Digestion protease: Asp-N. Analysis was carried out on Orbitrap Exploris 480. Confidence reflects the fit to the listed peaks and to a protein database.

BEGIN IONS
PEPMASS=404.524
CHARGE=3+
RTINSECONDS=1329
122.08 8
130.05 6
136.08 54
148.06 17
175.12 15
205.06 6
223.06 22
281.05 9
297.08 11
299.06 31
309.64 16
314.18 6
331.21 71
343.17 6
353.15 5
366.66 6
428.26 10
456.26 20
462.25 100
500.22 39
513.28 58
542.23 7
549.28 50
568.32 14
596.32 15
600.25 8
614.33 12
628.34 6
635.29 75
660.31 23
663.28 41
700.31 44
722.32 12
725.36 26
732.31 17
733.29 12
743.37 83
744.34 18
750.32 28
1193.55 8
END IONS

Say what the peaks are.
imm. Y = 136.08, y1 = 175.12, y3-NH3 = 314.18, y3 = 331.21, b7-H2O²⁺ = 366.66, y4 = 462.25, b5 = 500.22, y5 = 549.28, a6 = 635.29, b6 = 663.28, a7 = 722.32, b7-H2O = 732.31, b7-NH3 = 733.29, b7 = 750.32

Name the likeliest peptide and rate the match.
#1 DGRGNYSMGVR: 0.99

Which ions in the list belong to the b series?
b5, b6 and b7.

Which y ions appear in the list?
y1, y3, y4 and y5.

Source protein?
Large ribosomal subunit protein uL5 (rplE, P62401), residues 123 to 133.